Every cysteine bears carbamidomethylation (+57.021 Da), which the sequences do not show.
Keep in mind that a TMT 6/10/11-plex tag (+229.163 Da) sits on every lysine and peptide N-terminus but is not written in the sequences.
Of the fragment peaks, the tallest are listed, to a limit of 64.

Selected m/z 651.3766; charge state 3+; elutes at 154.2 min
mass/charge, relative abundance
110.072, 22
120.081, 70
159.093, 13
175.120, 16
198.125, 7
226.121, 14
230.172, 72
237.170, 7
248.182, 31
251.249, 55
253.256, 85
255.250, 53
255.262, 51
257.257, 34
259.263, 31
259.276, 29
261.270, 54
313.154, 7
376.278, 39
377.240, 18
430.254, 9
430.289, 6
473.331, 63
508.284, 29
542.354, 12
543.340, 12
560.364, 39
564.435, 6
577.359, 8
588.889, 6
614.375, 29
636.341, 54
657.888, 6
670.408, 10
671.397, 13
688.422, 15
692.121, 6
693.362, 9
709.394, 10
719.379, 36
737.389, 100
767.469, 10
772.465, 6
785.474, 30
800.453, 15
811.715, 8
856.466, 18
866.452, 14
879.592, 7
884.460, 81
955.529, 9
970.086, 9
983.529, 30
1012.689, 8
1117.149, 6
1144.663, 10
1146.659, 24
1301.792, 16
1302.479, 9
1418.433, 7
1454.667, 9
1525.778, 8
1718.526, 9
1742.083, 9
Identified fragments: 376.278 y1+ +K | 473.331 y2+ +P | 237.170 y2++ | 560.364 y3+ +S | 688.422 y4+ +Q | 785.474 y5+ +P | 377.240 b1+ +F | 508.284 b2+ +M | 636.341 b3+ +Q | 737.389 b4+ +T | 884.460 b5+ +F | 983.529 b6+ +V | 542.354 y3-H2O+ | 543.340 y3-NH3+ | 670.408 y4-H2O+ | 671.397 y4-NH3+ | 767.469 y5-H2O+ | 719.379 b4-H2O+ | 866.452 b5-H2O+ | 709.394 a4+ | 856.466 a5+ | 955.529 a6+ | 198.125 int. PQ-CO | 226.121 int. PQ | 313.154 int. PQS | 120.081 imm. F | 230.172 whole tag
Sequence: FMQTFVLAPQSPK [0.99]
Calculated monoisotopic mass: 1951.1007 Da
Mass error: +3.7 ppm
Share of listed intensity explained: 53%
Backbone bonds with an ion: 11 of 12
Measured neutral mass: 1951.108 Da

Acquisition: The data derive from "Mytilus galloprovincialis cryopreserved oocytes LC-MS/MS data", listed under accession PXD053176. The sample is from Mytilus galloprovincialis. Sample conditions: material: oocytes; multiplexed conditions: seawater control, DMSO 1.5 M, ethylene glycol 1.5 M, each cryoprotectant with flash freezing or monitored slow freezing; fraction: 8. Enzyme: trypsin. Acquired on LTQ Orbitrap Elite.